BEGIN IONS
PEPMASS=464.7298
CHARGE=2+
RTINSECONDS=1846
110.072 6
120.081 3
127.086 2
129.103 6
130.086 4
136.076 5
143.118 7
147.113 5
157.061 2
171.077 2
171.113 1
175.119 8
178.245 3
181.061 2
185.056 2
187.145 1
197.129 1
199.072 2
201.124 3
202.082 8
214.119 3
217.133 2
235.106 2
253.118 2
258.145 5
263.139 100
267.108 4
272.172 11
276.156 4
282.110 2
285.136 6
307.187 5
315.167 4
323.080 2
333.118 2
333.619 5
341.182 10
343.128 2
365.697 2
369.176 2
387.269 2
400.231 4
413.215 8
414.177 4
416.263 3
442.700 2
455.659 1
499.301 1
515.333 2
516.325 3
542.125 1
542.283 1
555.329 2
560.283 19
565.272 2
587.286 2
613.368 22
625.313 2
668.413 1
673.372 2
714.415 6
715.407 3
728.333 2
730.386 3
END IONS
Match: (pyro)-QSGIFHEK
P(correct): 99%
Calculated mass: 927.4450 Da; Measured neutral mass: 927.445 Da; Order not fixed by the main ion series: Q1-S2
Annotated peaks:
m/z 147.113: y1
m/z 276.156: y2
m/z 413.215: y3
m/z 560.283: y4
m/z 673.372: y5
m/z 730.386: y6
m/z 365.697: y6²⁺
m/z 199.072: b2
m/z 369.176: b4
m/z 129.103: y1-H2O
m/z 130.086: y1-NH3
m/z 258.145: y2-H2O
m/z 181.061: b2-H2O
m/z 171.077: a2
m/z 341.182: a4
m/z 110.072: immonium H
m/z 120.081: immonium F
Probable co-eluting peptide: GGVTPELVR/2 at m/z 464.27, with y1 175.119, b3 214.119, b4 315.167, y3 387.269, y5 613.368, y6 714.415

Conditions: The sample analysed here came from Moorella thermoacetica ATCC 39073. Conditions of this sample: strain: ATCC 39073. Peptides were produced with trypsin as the protease. Acquired on Orbitrap Fusion Lumos with HCD.